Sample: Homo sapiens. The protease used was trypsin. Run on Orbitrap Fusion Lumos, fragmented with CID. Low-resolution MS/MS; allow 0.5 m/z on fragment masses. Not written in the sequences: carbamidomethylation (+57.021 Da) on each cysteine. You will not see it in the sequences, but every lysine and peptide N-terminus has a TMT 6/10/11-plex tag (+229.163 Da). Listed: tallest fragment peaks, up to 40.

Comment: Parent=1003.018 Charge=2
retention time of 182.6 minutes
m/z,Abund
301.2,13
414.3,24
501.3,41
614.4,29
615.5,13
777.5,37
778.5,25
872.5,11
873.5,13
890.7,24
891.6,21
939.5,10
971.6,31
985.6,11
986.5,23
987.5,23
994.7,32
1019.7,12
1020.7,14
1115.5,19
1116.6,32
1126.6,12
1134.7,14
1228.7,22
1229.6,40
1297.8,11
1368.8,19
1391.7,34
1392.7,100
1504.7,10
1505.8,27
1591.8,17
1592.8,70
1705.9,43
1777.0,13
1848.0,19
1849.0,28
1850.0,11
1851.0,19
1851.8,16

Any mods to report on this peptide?
No, none.

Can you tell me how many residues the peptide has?
Peptide length = 16 residues.

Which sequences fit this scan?
ALSIYLENYATSMGSR
Chance of being right: 99%

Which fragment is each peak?
501.3 = b(3), 777.5 = b(5), 1391.7 = y(12), 1116.6 = b(8)-NH3, 614.4 = b(4), 890.7 = b(6), 414.3 = b(2), 986.5 = y(9), 1228.7 = y(11), 1115.5 = y(10), 1591.8 = y(14), 615.5 = b(4) M+1, 301.2 = b(1) or y(3)-H2O, 1019.7 = b(7), 872.5 = y(8), 1504.7 = y(13)

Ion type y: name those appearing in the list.
y8, y9, y10, y11, y12, y13 and y14.